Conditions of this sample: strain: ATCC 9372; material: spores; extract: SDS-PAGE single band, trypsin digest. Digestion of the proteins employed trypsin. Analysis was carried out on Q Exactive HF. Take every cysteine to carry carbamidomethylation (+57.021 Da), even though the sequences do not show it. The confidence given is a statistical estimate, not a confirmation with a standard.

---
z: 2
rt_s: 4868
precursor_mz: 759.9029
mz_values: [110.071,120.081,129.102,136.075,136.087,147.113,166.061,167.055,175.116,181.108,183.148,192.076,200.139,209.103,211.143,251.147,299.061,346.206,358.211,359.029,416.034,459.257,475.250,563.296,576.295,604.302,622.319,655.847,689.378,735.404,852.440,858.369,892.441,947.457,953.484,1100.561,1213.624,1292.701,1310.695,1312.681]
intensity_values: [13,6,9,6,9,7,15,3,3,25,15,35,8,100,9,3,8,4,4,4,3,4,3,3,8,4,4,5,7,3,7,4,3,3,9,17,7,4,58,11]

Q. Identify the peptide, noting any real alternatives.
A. AHPLFTYLTEQAK
How sure: very high, 99%
Next best: n/a

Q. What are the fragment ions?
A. {"110.071": "imm(H)", "120.081": "imm(F)", "129.102": "y1-H2O", "136.075": "imm(Y)", "147.113": "y1", "181.108": "a2", "183.148": "internal PL-CO", "200.139": "y2-H2O", "209.103": "b2", "211.143": "internal PL", "346.206": "y3", "358.211": "internal PLF", "459.257": "internal PLFT", "475.250": "y4", "576.295": "y5", "622.319": "internal PLFTY", "655.847": "y11 2+", "689.378": "y6", "735.404": "internal PLFTYL", "852.440": "y7", "953.484": "y8", "1100.561": "y9", "1213.624": "y10", "1292.701": "y11-H2O", "1310.695": "y11"}